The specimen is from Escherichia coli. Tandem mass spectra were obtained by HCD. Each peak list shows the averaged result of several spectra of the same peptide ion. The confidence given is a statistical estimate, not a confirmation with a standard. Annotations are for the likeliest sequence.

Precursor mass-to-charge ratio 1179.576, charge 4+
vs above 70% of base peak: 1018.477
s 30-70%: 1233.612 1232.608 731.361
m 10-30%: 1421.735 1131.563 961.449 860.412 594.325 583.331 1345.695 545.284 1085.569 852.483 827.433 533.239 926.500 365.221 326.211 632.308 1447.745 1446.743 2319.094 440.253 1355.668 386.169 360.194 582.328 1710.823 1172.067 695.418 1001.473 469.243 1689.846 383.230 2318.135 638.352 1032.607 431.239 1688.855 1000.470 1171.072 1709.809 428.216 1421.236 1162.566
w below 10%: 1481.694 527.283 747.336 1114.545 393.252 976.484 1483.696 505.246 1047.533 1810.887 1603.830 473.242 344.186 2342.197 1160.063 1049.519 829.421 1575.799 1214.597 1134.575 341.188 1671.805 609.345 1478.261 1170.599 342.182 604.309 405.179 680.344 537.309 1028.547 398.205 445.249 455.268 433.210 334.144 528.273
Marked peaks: y3 +QQR (431.239) | y4 +N (545.284) | y5 +W (731.361) | y7 +TE (961.449) | y8 +G (1018.477) | y9 +L (1131.563) | y10 +T (1232.608) | y11 +L (1345.695) | y12 +T (1446.743) | b4 (386.169) | b5 +F (533.239) | b6 +V (632.308) | b7 +D (747.336) | y8-H2O (1000.470) | y9-NH3 (1114.545) | y10-H2O (1214.597) | y14-H2O (1671.805) | y27-NH3++ (1575.799) | a5 (505.246) | a6 (604.309) | internal PIDF (473.242) | y8-H2O isotope (1001.473) | y10 isotope (1233.612) | y12 isotope (1447.745)
Top hit: AAQDFVDIDLDDVMLHSEVN(deam)LPIDFLVN(deam)QTLTLGTEWNQQR
Estimated probability: 90%
Modifications: deamidation on N20 and deamidation on N28; Chemical formula: C208H320N52O71S; Order taken from the database: A1-D4, I8-Q29, T35-E36, Q39-R41